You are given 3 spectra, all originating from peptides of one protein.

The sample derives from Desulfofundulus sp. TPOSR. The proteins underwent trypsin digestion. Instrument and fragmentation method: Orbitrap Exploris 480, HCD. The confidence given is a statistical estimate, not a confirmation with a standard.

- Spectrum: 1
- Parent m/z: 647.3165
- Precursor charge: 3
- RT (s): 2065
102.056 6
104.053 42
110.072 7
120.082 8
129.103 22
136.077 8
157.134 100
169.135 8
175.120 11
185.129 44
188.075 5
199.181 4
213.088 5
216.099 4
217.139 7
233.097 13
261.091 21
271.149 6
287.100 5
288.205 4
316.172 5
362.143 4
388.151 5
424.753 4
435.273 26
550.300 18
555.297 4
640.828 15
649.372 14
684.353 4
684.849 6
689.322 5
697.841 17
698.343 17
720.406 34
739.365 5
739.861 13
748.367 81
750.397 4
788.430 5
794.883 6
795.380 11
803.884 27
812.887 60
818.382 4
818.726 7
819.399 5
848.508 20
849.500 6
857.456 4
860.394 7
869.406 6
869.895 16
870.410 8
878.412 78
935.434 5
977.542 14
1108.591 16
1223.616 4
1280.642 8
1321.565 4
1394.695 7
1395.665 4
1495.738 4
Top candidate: ALMETNGDMEKAVDFLR, 99%
Peak identities:
157.134 → a2
748.367 → y13(2+)
878.412 → y15(2+)
812.887 → y14(2+)
185.129 → b2
104.053 → imm M
720.406 → y6
803.884 → y14-H2O(2+)
435.273 → y3
261.091 → internal ME
848.508 → y7
550.300 → y4
698.343 → y12(2+) isotope
697.841 → y12(2+)
1108.591 → y9
869.895 → y15-NH3(2+)
640.828 → y11(2+)
649.372 → y5
977.542 → y8
739.861 → y13-NH3(2+)
233.097 → internal ME-CO
175.120 → y1
120.082 → imm F
1280.642 → y11
1394.695 → y12
869.406 → y15-H2O(2+)
102.056 → imm E
316.172 → b3
689.322 → y12-NH3(2+)
388.151 → internal TNGD
287.100 → internal NGD
739.365 → y13-H2O(2+)
216.099 → internal TN
1495.738 → y13
1223.616 → y10
362.143 → internal MET
424.753 → y7(2+)
288.205 → y2

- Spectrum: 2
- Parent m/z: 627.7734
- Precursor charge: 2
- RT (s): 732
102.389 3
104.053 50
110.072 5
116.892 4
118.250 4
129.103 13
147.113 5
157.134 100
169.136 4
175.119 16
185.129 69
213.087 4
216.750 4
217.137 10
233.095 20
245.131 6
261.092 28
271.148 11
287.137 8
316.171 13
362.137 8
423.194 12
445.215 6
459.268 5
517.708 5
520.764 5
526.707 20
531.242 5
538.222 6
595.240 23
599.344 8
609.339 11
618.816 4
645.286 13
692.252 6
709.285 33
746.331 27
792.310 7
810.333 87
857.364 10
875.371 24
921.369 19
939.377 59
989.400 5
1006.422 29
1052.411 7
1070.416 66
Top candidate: ALMETNGDM(ox)EK, 99%
Peak identities:
157.134 → a2
810.333 → y7
185.129 → b2
1070.416 → y9
939.377 → y8
104.053 → imm M
709.285 → y6
1006.422 → y9-CH4SO
261.092 → internal ME
746.331 → y7-CH4SO
875.371 → y8-CH4SO
595.240 → y5
526.707 → y9-H2O(2+)
233.095 → internal ME-CO
921.369 → y8-H2O
645.286 → y6-CH4SO
316.171 → b3
129.103 → y1-H2O
423.194 → y3
217.137 → internal LM-CO
362.137 → internal MET
1052.411 → y9-H2O
692.252 → y6-NH3
538.222 → y4
445.215 → b4
245.131 → internal LM
531.242 → y5-CH4SO
147.113 → y1

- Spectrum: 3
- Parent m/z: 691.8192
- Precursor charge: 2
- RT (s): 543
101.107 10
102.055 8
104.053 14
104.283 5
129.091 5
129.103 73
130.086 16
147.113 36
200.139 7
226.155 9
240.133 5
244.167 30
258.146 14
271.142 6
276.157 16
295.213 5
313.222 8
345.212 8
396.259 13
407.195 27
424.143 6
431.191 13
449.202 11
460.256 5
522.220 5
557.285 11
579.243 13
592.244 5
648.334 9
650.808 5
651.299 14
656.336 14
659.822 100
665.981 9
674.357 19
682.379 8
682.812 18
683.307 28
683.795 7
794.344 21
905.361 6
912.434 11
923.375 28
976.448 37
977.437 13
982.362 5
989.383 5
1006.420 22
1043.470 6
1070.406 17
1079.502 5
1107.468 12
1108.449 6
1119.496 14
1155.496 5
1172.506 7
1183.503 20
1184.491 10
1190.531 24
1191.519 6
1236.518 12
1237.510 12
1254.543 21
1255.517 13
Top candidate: KALM(ox)ETNGDMEK, 99%
Peak identities:
129.103 → y1-H2O
976.448 → b9
147.113 → y1
923.375 → y8
683.307 → precursor-NH3(2+)
407.195 → y3
1190.531 → y11-CH4SO
1254.543 → y11
794.344 → y7
1183.503 → y10
682.812 → precursor-H2O(2+)
1070.406 → y9
276.157 → y2
130.086 → y1-NH3
1119.496 → y10-CH4SO
104.053 → imm M
258.146 → y2-H2O
579.243 → y5
396.259 → b4-CH4SO
1107.468 → b10
1237.510 → y11-NH3
1236.518 → b11
912.434 → b9-CH4SO
101.107 → a1
102.055 → imm E
313.222 → b3
200.139 → b2
905.361 → y8-H2O
522.220 → y4
592.244 → y10(2+)
295.213 → b3-H2O
460.256 → b4

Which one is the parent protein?
Elongation factor Ts (tsf, A0A1M6B2X9, Desulfofundulus thermosubterraneus).

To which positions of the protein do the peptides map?
KALMETNGDMEK (25-36), ALMETNGDMEK (26-36), ALMETNGDMEKAVDFLR (26-42).

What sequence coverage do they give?
Sequence coverage: 18/217 residues, 8%.